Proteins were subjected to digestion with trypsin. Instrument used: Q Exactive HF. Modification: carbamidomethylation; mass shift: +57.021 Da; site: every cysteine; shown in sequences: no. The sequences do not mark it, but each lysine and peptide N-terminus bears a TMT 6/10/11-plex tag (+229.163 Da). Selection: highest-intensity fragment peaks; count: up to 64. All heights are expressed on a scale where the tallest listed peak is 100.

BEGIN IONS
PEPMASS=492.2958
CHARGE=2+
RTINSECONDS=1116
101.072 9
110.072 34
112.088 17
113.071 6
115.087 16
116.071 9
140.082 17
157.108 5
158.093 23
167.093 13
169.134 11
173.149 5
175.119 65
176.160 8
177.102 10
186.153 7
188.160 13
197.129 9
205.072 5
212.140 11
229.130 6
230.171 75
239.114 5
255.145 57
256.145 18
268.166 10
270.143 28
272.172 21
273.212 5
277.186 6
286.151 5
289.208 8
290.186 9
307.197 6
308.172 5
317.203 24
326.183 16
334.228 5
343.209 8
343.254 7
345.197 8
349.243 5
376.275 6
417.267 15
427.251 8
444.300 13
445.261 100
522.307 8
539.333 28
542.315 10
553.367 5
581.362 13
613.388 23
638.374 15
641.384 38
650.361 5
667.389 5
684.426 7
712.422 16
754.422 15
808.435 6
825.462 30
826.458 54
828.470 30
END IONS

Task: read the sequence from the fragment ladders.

With m/z 492.2958 and charge 2+, the precursor has a neutral mass of 982.577 Da.

Series: y; read from: C-terminus; start: water plus a proton (19.018):
y1 175.119: +156.101 = R
y2 272.172: +97.053 = P
y3 343.209: +71.037 = A
y5 539.333: +196.124 = a gap (could be P + V, in either order)
y6 667.389: +128.056 = Q
Between the last y ion and the whole peptide (MH+): 316.20 = S with the terminal +229.16

b ions in order from the N-terminus, measured from a proton (1.007):
b1 317.203: +316.196 = S with the terminal +229.16
b2 445.261: +128.058 = Q
b3 542.315: +97.054 = P
b4 641.384: +99.069 = V
b5 712.422: +71.038 = A
The gap from the last b ion to the whole peptide (MH+, less water) is 253.15, which corresponds to a gap (could be P + R, in either order)

For the matched peptide, SQPVAPR, the calculated mass is 982.576 Da.

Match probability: 0.99
Assignments:
  175.119 y1
  272.172 y2
  343.209 y3
  539.333 y5
  667.389 y6
  317.203 b1
  445.261 b2
  542.315 b3
  641.384 b4
  712.422 b5
  157.108 y1-H2O
  158.093 y1-NH3
  255.145 y2-NH3
  326.183 y3-NH3
  522.307 y5-NH3
  650.361 y6-NH3
  427.251 b2-H2O
  289.208 a1
  417.267 a2
  613.388 a4
  684.426 a5
  169.134 int PV-CO
  197.129 int PV
  268.166 int PVA
  101.072 Imm-Q
  112.088 Imm-R-NH3
  230.171 cleaved tag